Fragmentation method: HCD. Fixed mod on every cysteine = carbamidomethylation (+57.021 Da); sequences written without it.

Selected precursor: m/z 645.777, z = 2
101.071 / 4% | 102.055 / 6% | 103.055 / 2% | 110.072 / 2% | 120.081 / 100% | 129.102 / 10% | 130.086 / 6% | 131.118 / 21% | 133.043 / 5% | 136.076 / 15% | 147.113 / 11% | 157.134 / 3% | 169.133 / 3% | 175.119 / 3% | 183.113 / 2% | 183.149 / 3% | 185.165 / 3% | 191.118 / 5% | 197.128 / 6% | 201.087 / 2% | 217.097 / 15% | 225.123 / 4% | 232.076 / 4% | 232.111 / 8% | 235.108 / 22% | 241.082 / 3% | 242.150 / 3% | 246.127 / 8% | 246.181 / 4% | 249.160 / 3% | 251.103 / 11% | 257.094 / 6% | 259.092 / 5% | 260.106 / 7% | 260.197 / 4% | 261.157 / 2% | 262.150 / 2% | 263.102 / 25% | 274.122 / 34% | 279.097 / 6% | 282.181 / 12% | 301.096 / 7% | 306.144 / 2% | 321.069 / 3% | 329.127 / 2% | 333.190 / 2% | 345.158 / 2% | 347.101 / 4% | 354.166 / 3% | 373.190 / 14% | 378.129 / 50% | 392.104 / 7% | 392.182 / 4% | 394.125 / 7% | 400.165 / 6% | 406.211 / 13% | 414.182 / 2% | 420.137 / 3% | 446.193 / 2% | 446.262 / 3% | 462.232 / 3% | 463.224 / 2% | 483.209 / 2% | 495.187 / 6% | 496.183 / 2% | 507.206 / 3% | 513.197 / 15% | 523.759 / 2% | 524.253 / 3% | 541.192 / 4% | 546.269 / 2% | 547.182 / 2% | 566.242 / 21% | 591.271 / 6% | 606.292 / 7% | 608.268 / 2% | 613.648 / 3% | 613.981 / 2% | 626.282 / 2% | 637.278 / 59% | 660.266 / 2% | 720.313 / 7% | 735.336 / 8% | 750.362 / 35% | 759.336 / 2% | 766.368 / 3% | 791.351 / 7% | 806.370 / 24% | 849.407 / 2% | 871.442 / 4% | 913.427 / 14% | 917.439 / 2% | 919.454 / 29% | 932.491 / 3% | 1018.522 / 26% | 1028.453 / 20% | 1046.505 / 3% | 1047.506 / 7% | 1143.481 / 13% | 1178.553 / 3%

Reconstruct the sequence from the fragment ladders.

The neutral mass calculated from the precursor m/z 645.777 and charge 2+ is 1289.539 Da.

y series, C-terminal residue first, counted from water plus a proton (19.018):
y1 147.113: +128.095 = K
y2 246.181: +99.068 = V
y3 406.211: +160.030 = C(+57.02)
y4 566.242: +160.031 = C(+57.02)
y5 637.278: +71.036 = A
y6 750.362: +113.084 = L/I
y7 913.427: +163.065 = Y
y8 1028.453: +115.026 = D
y9 1143.481: +115.028 = D
The whole peptide (MH+) lies 147.07 above the last y ion, matching F

b series, read from the N-terminus, beginning at a proton (1.007):
b2 263.102: +262.095 = maybe D + F, or M + M; order not shown
b3 378.129: +115.027 = D
b4 541.192: +163.063 = Y

For the matched peptide, FDDYIACCVK, the calculated mass is 1289.542 Da. Note that the steps do not separate L from I.

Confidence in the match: 0.99
Ions assigned: 120.08 is immonium F, 129.10 is y(1)-18, 130.09 is y(1)-17, 133.04 is immonium C(cam), 136.08 is immonium Y, 147.11 is y(1), 232.08 is internal AC, 232.11 is internal CV-28, 235.11 is a(2), 246.18 is y(2), 251.10 is internal DY-28, 260.11 is internal CV, 263.10 is b(2), 279.10 is internal DY, 321.07 is internal CC, 345.16 is internal IAC, 378.13 is b(3), 392.10 is internal ACC, 392.18 is internal DYI, 394.13 is internal DDY, 406.21 is y(3), 420.14 is internal CCV, 507.21 is internal DDYI, 513.20 is a(4), 541.19 is b(4), 566.24 is y(4), 637.28 is y(5), 750.36 is y(6), 913.43 is y(7), 1028.45 is y(8), 1143.48 is y(9)